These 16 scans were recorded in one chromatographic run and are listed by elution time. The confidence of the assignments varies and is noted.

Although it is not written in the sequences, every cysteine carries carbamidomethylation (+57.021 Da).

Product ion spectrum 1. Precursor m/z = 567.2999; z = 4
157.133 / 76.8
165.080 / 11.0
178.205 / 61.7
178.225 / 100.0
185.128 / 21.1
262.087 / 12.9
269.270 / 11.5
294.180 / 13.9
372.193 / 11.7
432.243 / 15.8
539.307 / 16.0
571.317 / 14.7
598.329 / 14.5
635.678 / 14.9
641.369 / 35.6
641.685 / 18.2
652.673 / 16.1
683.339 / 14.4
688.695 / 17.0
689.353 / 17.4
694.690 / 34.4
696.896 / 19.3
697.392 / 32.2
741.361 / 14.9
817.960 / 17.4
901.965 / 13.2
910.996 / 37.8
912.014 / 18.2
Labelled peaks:
157.133,a2
185.128,b2
294.180,y2
641.369,y5
694.690,y18 3+
696.896,y13 2+
697.392,y13 2+ isotope
817.960,y14 2+
910.996,y16 2+
Matches:
#1 ALCTGEK[GG]GIGHTTGKPLHFK: favoured
#2 ALCTGEKGIGHTTGK[GG]PLHFK: outside chance
Positional isomers that this scan does not fully resolve.
Species: Homo sapiens

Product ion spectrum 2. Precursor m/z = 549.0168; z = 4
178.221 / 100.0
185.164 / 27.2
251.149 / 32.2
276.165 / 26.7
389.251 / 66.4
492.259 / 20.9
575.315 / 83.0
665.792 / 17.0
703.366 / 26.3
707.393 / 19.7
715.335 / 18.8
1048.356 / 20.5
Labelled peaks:
185.164,a2
276.165,y2
389.251,y3
575.315,y5
703.366,y7
Matches:
#1 IVK[GG]MNKSEDDESGAGELTR: outside chance
#2 IVKMNK[GG]SEDDESGAGELTR: outside chance
Positional isomers that this scan does not fully resolve.

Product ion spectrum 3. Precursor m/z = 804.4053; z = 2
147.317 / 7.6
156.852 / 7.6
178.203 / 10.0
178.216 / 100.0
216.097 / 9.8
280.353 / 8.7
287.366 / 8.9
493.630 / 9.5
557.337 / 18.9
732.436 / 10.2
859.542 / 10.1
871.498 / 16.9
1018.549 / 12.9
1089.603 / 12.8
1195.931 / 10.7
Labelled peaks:
216.097,b2
557.337,y4
871.498,y8
1089.603,y10
Matches:
#1 NTESSAFGGSLPAK[GG]K: probable
#2 NTESSAFGGSLPAKK[GG]: outside chance
Positional isomers that this scan does not fully resolve.
Modifications: a diglycine remnant of ubiquitin on K14; Chemical formula: C68H110N20O25; Species: Homo sapiens

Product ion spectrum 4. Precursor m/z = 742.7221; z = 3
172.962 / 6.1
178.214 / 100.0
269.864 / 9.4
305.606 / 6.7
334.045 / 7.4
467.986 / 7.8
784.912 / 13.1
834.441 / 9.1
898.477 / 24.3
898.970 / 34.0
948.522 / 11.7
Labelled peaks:
784.912,y12 2+
834.441,y13 2+
898.477,b16 2+
Matches:
#1 ETTVGAVTVTHK[GG]QLTDFHK: uncertain
#2 ETTVGAVTVTHKQLTDFHK[GG]: outside chance
Positional isomers that this scan does not fully resolve.

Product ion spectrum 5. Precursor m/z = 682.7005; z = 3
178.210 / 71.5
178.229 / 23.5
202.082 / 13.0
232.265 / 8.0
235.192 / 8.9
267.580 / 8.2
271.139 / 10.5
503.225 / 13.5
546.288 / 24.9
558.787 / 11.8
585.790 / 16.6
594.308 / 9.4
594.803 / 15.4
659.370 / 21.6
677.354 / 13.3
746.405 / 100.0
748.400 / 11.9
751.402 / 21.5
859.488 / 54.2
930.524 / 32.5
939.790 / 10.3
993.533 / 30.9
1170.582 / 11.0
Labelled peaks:
202.082,internal-SN
546.288,y4
558.787,b9 2+
585.790,b10-NH3 2+
594.308,b10 2+
659.370,y5
746.405,y6
859.488,y7
930.524,y8
1170.582,b10-NH3
Matches:
#1 K[GG]TKNLSSNEAISLEEIR: uncertain
#2 KTK[GG]NLSSNEAISLEEIR: outside chance
Positional isomers that this scan does not fully resolve.
Species: Homo sapiens

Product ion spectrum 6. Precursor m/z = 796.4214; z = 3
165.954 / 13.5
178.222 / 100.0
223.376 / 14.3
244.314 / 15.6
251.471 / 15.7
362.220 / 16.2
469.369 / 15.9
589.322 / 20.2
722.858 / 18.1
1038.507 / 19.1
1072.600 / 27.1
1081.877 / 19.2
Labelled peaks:
589.322,y4
722.858,b12 2+
1072.600,y8
Matches:
#1 ALKDEEKMELQEIQLK[GG]EAK: uncertain
#2 ALKDEEKMELQEIQLKEAK[GG]: outside chance
Positional isomers that this scan does not fully resolve.

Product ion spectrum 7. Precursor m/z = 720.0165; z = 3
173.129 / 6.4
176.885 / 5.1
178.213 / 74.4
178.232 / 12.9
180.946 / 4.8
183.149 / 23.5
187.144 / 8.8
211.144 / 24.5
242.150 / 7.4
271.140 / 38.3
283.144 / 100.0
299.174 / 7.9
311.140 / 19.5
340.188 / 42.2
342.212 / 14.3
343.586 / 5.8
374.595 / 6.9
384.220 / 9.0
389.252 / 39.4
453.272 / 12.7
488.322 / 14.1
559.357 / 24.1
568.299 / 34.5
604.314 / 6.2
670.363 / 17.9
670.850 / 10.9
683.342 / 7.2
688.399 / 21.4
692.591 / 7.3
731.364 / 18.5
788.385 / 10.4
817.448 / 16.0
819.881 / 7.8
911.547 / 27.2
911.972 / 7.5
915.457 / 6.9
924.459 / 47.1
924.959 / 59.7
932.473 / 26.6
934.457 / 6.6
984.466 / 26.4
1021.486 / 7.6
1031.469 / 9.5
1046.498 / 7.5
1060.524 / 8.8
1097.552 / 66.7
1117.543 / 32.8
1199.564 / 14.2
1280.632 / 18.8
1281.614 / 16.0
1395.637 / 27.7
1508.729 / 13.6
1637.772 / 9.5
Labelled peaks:
283.144,a2
311.140,b2
340.188,internal-PLE
389.252,y2
453.272,internal-PLEI
488.322,y3
559.357,y4
568.299,internal-PLEID
688.399,y5
731.364,internal-PLEIDY
817.448,y6
924.459,y15 2+
924.959,y15 2+ isotope
932.473,y7
1060.524,y8
1117.543,y9
1280.632,y10
1395.637,y11
1508.729,y12
1637.772,y13
Matches:
#1 FYPLEIDYGQDEEAVK[GG]K: secure
Modifications: a diglycine remnant of ubiquitin on K16; Chemical formula: C98H144N22O33; Species: Homo sapiens

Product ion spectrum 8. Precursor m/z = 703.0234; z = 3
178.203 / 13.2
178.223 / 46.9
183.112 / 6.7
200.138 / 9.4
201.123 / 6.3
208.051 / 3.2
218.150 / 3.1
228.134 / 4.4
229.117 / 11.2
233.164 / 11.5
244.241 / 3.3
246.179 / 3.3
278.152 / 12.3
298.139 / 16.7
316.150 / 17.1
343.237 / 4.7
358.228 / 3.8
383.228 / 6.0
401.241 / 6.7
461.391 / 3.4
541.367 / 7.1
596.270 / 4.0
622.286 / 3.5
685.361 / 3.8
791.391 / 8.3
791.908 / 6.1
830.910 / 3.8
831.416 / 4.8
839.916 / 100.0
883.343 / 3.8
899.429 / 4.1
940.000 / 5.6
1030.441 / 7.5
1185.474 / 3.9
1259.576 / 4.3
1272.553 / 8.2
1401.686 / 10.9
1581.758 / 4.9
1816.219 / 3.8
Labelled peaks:
201.123,a2
229.117,b2
278.152,y2
298.139,b3-H2O
316.150,b3
622.286,y6
791.391,y13 2+
830.910,y14-H2O 2+
831.416,y14-H2O 2+ isotope
839.916,y14 2+
1030.441,y9
1581.758,y13
Matches:
#1 LDSLPPVIK[GG]FCTSAADMK: probable
Modifications: a diglycine remnant of ubiquitin on K9; Chemical formula: C92H151N23O29S2; Species: Homo sapiens

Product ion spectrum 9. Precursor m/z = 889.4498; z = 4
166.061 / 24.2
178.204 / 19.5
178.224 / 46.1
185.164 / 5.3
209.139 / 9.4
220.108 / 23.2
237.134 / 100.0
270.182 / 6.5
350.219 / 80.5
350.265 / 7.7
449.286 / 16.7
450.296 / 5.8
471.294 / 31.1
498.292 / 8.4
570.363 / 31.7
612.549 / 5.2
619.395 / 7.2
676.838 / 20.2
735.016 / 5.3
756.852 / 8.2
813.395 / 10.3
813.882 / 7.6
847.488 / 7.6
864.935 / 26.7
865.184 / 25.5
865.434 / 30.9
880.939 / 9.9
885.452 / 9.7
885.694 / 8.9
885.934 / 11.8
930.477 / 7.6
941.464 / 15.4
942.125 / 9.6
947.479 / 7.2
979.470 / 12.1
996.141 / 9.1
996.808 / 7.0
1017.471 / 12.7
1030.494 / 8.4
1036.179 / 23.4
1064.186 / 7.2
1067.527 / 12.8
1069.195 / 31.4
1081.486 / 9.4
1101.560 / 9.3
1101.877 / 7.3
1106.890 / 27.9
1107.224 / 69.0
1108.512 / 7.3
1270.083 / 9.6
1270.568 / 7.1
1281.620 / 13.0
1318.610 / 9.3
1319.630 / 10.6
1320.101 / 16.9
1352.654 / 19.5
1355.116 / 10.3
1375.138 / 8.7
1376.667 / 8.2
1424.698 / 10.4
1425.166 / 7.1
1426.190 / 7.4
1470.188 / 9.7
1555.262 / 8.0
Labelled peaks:
209.139,a2
237.134,b2
270.182,internal-LVG
350.219,b3
449.286,b4
471.294,y4
570.363,y5
619.395,b6
676.838,y12 2+
756.852,y13 2+
813.395,y14 2+
930.477,y8
979.470,y24 3+
1036.179,y26 3+
1067.527,y9
1069.195,y27 3+
1106.890,y28 3+
1107.224,y28 3+ isotope
1352.654,y12
Matches:
#1 VHLVGIDIFTGK[GG]KYEDICPSTHNMDVPNIK: uncertain
#2 VHLVGIDIFTGKK[GG]YEDICPSTHNMDVPNIK: uncertain
Positional isomers that this scan does not fully resolve.

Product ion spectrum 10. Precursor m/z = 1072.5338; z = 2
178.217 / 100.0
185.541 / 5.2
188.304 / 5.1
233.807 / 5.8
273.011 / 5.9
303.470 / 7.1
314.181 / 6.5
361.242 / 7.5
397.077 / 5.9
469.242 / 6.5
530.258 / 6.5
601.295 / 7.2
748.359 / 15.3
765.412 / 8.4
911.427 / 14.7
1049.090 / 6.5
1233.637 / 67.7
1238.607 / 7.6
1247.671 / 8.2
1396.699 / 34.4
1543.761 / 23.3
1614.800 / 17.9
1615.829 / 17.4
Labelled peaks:
314.181,internal-K[GG]A
361.242,y3
530.258,b4
601.295,b5
748.359,b6
765.412,y7
911.427,b7
1233.637,y11
1396.699,y12
1543.761,y13
1614.800,y14
Matches:
#1 GETK[GG]AFYPEEISSMVLTK: probable
Modifications: a diglycine remnant of ubiquitin on K4; Chemical formula: C95H150N22O32S; Species: Homo sapiens

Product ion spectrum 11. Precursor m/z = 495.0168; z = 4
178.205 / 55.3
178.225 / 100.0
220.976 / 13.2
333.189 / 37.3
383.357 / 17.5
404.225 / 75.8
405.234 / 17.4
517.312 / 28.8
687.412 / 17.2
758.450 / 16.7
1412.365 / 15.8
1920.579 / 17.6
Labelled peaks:
333.189,y3
404.225,y4
517.312,y5
687.412,y7
758.450,y8
Matches:
#1 STLTDSLVCK[GG]AGIIASAR: probable
Modifications: a diglycine remnant of ubiquitin on K10; Chemical formula: C82H145N25O29S; Species: Homo sapiens

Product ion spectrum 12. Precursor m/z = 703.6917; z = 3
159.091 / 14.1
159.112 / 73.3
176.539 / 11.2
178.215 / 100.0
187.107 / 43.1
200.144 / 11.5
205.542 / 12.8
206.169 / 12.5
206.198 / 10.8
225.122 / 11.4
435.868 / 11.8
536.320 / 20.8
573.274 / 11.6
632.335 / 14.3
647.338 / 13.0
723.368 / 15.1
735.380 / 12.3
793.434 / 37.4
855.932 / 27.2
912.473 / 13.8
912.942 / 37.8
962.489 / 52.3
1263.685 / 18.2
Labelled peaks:
159.091,Imm-W
159.112,a2
187.107,b2
536.320,y4
632.335,y9 2+
793.434,y6
1263.685,y9
Matches:
#1 SVVNMEWDK[GG]IWAFNKK: probable
Modifications: a diglycine remnant of ubiquitin on K9; Chemical formula: C97H145N25O26S; Species: Homo sapiens

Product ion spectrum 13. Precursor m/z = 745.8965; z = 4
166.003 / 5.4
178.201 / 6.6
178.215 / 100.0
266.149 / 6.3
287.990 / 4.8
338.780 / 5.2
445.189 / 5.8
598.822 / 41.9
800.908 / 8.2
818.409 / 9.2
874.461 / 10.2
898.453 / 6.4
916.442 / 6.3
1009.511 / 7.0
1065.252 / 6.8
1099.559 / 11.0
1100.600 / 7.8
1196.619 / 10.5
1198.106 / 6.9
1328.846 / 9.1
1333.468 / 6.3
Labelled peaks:
266.149,internal-APP
598.822,y11 2+
800.908,b14 2+
818.409,y7
1099.559,y10
1196.619,y11
Matches:
#1 K[GG]INELTGIKESDTGLAPPALWDLAADK: uncertain
#2 KINELTGIK[GG]ESDTGLAPPALWDLAADK: outside chance
Positional isomers that this scan does not fully resolve.

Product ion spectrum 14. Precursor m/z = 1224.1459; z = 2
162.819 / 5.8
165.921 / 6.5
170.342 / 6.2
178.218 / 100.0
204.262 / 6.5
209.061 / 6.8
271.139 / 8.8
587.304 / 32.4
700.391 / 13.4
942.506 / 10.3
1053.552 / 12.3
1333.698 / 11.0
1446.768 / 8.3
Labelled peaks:
271.139,b3
587.304,y5
700.391,y6
1053.552,y17 2+
1333.698,y10
1446.768,y11
Matches:
#1 AAQAPSSFQLLYDLK[GG]LPVEDK: probable
Modifications: a diglycine remnant of ubiquitin on K15; Chemical formula: C111H175N27O35; Species: Homo sapiens

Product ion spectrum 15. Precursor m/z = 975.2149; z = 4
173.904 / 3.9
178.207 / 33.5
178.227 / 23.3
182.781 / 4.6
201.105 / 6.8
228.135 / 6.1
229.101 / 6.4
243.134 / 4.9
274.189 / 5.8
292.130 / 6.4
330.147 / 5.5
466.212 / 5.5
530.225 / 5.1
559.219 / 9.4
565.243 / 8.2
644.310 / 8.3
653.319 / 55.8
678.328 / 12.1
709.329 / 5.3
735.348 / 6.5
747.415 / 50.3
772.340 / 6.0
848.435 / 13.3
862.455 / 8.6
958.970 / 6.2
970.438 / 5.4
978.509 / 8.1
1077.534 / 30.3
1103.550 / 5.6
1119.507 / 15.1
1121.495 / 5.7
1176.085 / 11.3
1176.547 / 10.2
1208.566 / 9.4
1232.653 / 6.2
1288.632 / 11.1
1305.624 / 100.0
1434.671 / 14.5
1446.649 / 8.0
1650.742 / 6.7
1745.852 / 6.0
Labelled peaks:
201.105,internal-PM-CO
228.135,internal-IN
229.101,internal-PM
243.134,internal-LE
274.189,y2
292.130,b3
330.147,internal-PMT
559.219,internal-PMTND
565.243,b6
644.310,y11-H2O 2+
653.319,y11 2+
678.328,b7
709.329,y12-NH3 2+
735.348,b8
747.415,y6
848.435,b9
862.455,y7
970.438,b18 2+
1077.534,y9
1119.507,b21 2+
1208.566,y10
1305.624,y11
1434.671,y12
Matches:
#1 YGAAMALGICCAGTGNK[GG]EAINLLEPMTNDPVNYVR: probable
Modifications: a diglycine remnant of ubiquitin on K17; Chemical formula: C165H265N47O54S4; Species: Homo sapiens

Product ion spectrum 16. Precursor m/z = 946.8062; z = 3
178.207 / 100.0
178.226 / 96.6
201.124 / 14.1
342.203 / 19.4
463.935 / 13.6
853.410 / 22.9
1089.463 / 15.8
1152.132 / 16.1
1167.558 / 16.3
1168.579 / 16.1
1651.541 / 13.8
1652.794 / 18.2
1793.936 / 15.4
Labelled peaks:
201.124,a2
342.203,b3
853.410,y7
1167.558,y10
1652.794,y14
Matches:
#1 DILLFK[GG]NLDPEQMSQVLDAMFEK: uncertain

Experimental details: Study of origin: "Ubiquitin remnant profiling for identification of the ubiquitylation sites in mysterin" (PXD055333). Species of origin: Homo sapiens. Conditions of this sample: strain: HEK293T; material: cells; genotype: mysterin RING finger mutant (H4014N) overexpression; extract: K-ε-GG ubiquitin remnant peptide enrichment. enzyme=trypsin. Setup: Orbitrap Fusion Lumos, HCD.